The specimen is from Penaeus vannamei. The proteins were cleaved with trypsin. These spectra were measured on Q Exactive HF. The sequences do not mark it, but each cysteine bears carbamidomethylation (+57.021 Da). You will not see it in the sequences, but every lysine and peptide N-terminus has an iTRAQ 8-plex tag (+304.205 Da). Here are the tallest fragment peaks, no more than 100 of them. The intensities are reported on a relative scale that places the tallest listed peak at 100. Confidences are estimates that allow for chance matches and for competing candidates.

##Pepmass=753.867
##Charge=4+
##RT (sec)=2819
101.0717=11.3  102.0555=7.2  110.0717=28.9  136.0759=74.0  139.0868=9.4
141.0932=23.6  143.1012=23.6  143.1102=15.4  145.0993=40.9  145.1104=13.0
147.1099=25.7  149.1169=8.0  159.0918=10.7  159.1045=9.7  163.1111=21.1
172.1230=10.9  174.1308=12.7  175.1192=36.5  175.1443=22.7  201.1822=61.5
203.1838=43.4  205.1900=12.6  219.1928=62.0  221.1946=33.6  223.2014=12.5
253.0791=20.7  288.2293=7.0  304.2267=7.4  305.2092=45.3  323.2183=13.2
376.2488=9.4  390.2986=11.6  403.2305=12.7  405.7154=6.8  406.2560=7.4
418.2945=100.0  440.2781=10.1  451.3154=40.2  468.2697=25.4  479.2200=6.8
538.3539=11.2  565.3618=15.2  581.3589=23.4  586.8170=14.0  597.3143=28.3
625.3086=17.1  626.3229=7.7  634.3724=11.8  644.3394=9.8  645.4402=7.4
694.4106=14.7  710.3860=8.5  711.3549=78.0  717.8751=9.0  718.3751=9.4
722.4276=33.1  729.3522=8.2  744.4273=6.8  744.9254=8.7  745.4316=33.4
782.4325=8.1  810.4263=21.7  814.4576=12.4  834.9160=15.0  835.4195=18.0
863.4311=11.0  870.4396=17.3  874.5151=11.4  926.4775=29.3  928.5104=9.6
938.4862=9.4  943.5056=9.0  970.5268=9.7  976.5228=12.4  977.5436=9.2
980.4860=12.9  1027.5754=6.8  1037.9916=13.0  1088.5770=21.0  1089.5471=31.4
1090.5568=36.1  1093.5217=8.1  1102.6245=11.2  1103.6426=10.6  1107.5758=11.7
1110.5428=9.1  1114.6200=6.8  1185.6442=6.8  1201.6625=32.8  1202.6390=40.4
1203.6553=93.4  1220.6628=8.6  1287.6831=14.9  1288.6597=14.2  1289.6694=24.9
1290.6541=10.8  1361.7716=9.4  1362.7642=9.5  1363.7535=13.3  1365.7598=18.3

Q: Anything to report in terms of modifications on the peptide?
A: None.

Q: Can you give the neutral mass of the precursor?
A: A neutral mass of 3011.439 Da follows from (m/z − 1.00728) × 4.

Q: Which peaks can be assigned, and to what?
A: y1+ +R (175.12) | y4+ +TYW (625.31) | y6++ +KD (586.82) | y7+ +D (1287.68) | y7++ (644.34) | y8++ +F (717.88) | y10++ +YA (834.92) | y11++ +A (870.44) | y13++ +GY (980.49) | y14++ +D (1037.99) | b1+ +Y (468.27) | b2+ +E (597.31) | b3+ +N (711.35) | b4+ +V (810.43) | b5+ +Q (938.49) | b7+ +DG (1110.54) | b7-NH3+ (1093.52) | a1+ (440.28) | a4+ (782.43) | imm Q (101.07) | imm E (102.06) | imm Y (136.08) | imm W (159.09) | y8++ 13C (718.38) | y10++ 13C (835.42)

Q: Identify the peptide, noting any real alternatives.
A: YENVQDGYAYAFDKDTYWR, probability 0.99

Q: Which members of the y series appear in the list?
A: y1, y4, y6, y7, y8, y10, y11, y13 and y14.

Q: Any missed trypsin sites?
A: Total missed: 1 (after K14).

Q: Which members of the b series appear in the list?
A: b1, b2, b3, b4, b5 and b7.

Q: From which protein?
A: Metalloendopeptidase (C7M84_020532, A0A3R7QAF3), residues 176 to 194.